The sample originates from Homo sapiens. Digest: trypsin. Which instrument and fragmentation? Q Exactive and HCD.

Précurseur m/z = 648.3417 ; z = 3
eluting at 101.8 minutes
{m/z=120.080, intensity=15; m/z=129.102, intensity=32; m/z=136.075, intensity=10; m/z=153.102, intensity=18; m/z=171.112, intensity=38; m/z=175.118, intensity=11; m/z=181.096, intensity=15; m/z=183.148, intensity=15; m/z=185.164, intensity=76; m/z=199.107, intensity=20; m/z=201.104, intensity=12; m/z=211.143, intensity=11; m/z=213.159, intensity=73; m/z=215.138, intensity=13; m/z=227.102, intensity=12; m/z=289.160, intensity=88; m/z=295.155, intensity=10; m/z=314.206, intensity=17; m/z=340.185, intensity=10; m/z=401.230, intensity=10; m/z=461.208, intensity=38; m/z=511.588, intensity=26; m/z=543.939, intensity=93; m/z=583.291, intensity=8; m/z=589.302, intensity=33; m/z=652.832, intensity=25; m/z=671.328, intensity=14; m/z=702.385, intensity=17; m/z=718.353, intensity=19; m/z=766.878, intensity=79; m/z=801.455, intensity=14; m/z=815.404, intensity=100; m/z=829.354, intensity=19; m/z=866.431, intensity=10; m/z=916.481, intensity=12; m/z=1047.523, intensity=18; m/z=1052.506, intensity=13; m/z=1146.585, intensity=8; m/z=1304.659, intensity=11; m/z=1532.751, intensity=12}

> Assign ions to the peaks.
internal TP-CO 171.112 | y1 175.118 | internal TP-H2O 181.096 | a2 185.164 | internal TP 199.107 | b2 213.159 | internal LT 215.138 | y2 289.160 | y5++ 295.155 | b3 314.206 | y7++ 401.230 | y4 461.208 | y15+++ 543.939 | internal PPMGTV 583.291 | y5 589.302 | y12++ 652.832 | y6 702.385 | y13++ 718.353 | y14++ 766.878 | y7 801.455 | y15++ 815.404 | y8 916.481 | y9 1047.523 | y10 1146.585 | y12 1304.659 | y14 1532.751

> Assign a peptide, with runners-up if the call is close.
1) VLTPPMGTVMDVLKGDNR, 99%